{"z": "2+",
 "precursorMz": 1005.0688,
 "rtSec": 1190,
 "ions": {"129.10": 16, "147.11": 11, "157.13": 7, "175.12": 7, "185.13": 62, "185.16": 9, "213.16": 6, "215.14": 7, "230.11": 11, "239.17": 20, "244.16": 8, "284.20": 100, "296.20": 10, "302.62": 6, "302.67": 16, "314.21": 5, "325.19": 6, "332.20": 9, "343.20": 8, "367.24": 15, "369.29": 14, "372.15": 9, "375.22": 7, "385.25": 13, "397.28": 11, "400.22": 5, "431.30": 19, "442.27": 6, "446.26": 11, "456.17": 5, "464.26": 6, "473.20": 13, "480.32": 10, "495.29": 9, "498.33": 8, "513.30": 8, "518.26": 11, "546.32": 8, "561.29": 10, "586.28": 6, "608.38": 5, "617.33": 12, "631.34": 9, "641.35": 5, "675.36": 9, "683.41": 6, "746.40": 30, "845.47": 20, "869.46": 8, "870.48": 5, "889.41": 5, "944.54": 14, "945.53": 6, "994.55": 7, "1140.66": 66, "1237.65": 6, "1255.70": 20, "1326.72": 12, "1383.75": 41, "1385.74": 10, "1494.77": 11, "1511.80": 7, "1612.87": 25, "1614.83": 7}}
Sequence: IAVITQGADPVVVAEDGKVK (prob. 0.99)
Mods: none; Chemical formula: C89H153N23O29; Monoisotopic mass: 2008.1205 Da; Error: +1.3 ppm; Share of listed intensity explained: 74%; Residues the ladder does not order: I1-A2, P10-V11, G17-V19
Assignments:
y1	147.11
y4	431.30
y5	546.32
y6	675.36
y7	746.40
y8	845.47
y9	944.54
y11	1140.66
y12	1255.70
y13	1326.72
y14	1383.75
y15	1511.80
y16	1612.87
b2	185.13
b3	284.20
b4	397.28
b5	498.33
b7	683.41
b9	869.46
y1-H2O	129.10
y10-H2O^2	513.30
y15-NH3	1494.77
b5-H2O	480.32
b6-H2O	608.38
a2	157.13
a4	369.29
int VI-CO	185.16
int VI	213.16
int IT	215.14
int TQ	230.11
int PVV	296.20
int VIT	314.21
int ITQ-H2O	325.19
int ITQ	343.20
int QGAD	372.15
int AVIT	385.25
int ITQG	400.22
int VITQ	442.27

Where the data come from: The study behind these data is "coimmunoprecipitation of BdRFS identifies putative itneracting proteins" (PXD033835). The sample comes from Brachypodium distachyon. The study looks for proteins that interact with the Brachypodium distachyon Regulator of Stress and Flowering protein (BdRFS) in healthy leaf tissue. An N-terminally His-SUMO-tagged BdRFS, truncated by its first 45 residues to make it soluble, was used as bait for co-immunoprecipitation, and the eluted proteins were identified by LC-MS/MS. Cleavage enzyme: trypsin. Fragmentation: HCD; instrument: Q Exactive HF.